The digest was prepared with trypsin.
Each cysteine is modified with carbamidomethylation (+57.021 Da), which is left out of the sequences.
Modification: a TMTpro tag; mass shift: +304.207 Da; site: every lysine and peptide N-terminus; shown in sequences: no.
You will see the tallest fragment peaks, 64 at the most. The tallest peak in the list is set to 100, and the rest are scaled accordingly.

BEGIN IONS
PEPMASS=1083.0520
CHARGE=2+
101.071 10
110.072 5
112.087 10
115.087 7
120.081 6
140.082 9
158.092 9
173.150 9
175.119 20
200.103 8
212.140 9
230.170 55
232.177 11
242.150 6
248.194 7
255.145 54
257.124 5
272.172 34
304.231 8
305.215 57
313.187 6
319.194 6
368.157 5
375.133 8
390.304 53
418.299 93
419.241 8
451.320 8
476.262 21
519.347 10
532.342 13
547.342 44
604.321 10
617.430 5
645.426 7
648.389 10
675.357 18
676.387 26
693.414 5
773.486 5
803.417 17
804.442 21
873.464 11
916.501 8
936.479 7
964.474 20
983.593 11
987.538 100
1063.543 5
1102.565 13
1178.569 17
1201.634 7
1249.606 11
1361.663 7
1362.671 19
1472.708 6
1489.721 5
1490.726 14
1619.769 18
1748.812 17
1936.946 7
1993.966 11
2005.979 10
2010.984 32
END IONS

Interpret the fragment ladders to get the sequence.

In neutral form, the 2+ precursor at m/z 1083.0520 has a mass of 2164.089 Da.

y series, C-terminal residue first, counted from water plus a proton (19.018):
y1 175.119: +156.101 = R
y2 272.172: +97.053 = P
y3 419.241: +147.069 = F
y4 476.262: +57.021 = G
y5 604.321: +128.059 = Q
y6 675.357: +71.036 = A
y7 803.417: +128.060 = Q
y8 916.501: +113.084 = L/I
y9 987.538: +71.037 = A
y10 1102.565: +115.027 = D
y11 1201.634: +99.069 = V
y12 1361.663: +160.029 = C(+57.02)
y13 1489.721: +128.058 = Q
Delta mass, final y ion to intact peptide (MH+): 675.38 = a gap (residues unknown)

b series, N-terminal end first, starting from the mass of a proton (1.007):
b1 418.299: +417.292 = L/I with the terminal +304.21
b2 547.342: +129.043 = E
b3 676.387: +129.045 = E
b4 804.442: +128.055 = Q
b5 964.474: +160.032 = C(+57.02)
b6 1063.543: +99.069 = V
b7 1178.569: +115.026 = D
b8 1249.606: +71.037 = A

Peptide match LEEQCVDALQAQGFPR; calc. mass 2164.091 Da. The steps do not tell L from I, so the letters chosen there are not shown by the ladders.

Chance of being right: 0.99
Identified fragments: 987.538 (y9+) | 418.299 (b1+) | 305.215 (tag ion) | 255.145 (y2-NH3+) | 390.304 (a1+) | 547.342 (b2+) | 272.172 (y2+) | 676.387 (b3+) | 476.262 (y4+) | 804.442 (b4+) | 175.119 (y1+) | 964.474 (b5+) | 675.357 (y6+) | 1178.569 (b7+) | 803.417 (y7+) | 1102.565 (y10+) | 1249.606 (b8+) | 112.087 (R-NH3 immonium) | 519.347 (a2+) | 648.389 (a3+) | 101.071 (Q immonium) | 604.321 (y5+) | 158.092 (y1-NH3+) | 375.133 (internal CVD) | 419.241 (y3+) | 916.501 (y8+) | 200.103 (internal QA) | 1201.634 (y11+) | 1361.663 (y12+) | 936.479 (a5+) | 120.081 (F immonium) | 1472.708 (y13-NH3+) | 313.187 (internal ALQ) | 242.150 (internal LQ) | 257.124 (internal AQG) | 1063.543 (b6+) | 1489.721 (y13+)